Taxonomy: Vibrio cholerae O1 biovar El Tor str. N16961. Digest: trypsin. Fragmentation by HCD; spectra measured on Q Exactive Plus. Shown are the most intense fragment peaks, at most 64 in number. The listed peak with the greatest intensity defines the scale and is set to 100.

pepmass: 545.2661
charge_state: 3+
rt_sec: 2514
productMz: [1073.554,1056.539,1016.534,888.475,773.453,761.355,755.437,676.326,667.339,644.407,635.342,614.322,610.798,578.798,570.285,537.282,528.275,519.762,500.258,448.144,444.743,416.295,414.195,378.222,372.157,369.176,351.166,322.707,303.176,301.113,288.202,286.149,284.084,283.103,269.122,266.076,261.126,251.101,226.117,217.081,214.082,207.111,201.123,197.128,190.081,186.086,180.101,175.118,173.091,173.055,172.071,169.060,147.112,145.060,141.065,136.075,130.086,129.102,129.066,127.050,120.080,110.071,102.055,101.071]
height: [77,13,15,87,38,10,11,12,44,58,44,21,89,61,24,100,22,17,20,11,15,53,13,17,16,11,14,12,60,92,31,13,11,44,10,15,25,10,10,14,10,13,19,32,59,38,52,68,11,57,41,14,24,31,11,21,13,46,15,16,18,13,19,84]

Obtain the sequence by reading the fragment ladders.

Precursor m/z = 545.2661, charge = 3+, neutral mass = 1632.776 Da.

For the y series, read from the C-terminus and start from water plus a proton (19.018):
y1 175.118: +156.100 = R
y2 288.202: +113.084 = L/I
y3 416.295: +128.093 = K
y5 644.407: +228.112 = a gap that fits D + L/I, or E + V, or M + P (order open)
y6 773.453: +129.046 = E
y7 888.475: +115.022 = D
y8 1016.534: +128.059 = Q
y9 1073.554: +57.020 = G
Between the last y ion and the whole peptide (MH+): 560.23 = an unresolved gap

For the b series, read from the N-terminus and start from a proton (1.007):
b2 173.055: +172.048 = a gap that fits D + G (order open)
b3 301.113: +128.058 = Q
b4 414.195: +113.082 = L/I

Across the two ladders, b 414.195 to the complement of y 1073.554: 147.04 = M(+15.99)

Reading, N- to C-terminus: [172.048]QLM(ox)GQDE[228.112]KLR (unresolved stretches are given as masses). L = Leu or Ile.

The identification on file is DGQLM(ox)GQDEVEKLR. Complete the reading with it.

- DG: calculated 172.048, observed 172.048
- VE: calculated 228.111, observed 228.112
Whole peptide: calculated 1632.778 Da, measured 1632.776.

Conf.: 99%
What each peak is:
imm. Q: 101.071
imm. E: 102.055
a2: 145.060
b2: 173.055
y1: 175.118
int(GQ): 186.086
int(LM(ox)): 261.126
b3-H2O: 283.103
b3-NH3: 284.084
y2: 288.202
b3: 301.113
y5^2: 322.707
y6-H2O^2: 378.222
b4: 414.195
y3: 416.295
y7^2: 444.743
int(M(ox)GQD): 448.144
y8-NH3^2: 500.258
y9-H2O^2: 528.275
y9^2: 537.282
y10-CH4SO^2: 578.798
y10^2: 610.798
y11-CH4SO^2: 635.342
y5: 644.407
y11^2: 667.339
y6-H2O: 755.437
y6: 773.453
y7: 888.475
y8: 1016.534
y9: 1073.554